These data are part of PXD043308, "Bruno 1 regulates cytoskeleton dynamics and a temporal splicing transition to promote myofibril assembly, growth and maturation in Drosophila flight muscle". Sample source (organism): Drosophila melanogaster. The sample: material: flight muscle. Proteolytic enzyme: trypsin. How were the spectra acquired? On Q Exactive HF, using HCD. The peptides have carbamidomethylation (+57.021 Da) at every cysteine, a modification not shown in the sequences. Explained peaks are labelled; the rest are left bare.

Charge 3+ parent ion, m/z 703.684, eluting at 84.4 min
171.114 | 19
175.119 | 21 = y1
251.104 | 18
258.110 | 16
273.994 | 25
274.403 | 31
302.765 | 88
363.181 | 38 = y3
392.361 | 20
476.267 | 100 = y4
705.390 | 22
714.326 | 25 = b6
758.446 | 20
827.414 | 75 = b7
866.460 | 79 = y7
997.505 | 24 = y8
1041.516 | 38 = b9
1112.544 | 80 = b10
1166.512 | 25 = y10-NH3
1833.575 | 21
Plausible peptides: {"KPTEEELVDAMYNLLMGR": "90%"}
Chemical formula: C91H149N23O30S2; Calculated mass: 2108.0282 Da; Share of listed intensity explained: 64%; From protein: GH11762p (Dmel\CG9512, Q9VY05); Observed mass: 2108.030 Da; Residues whose order the peaks leave open: K1-E6, V8-D9, Y12-L14, M16-G17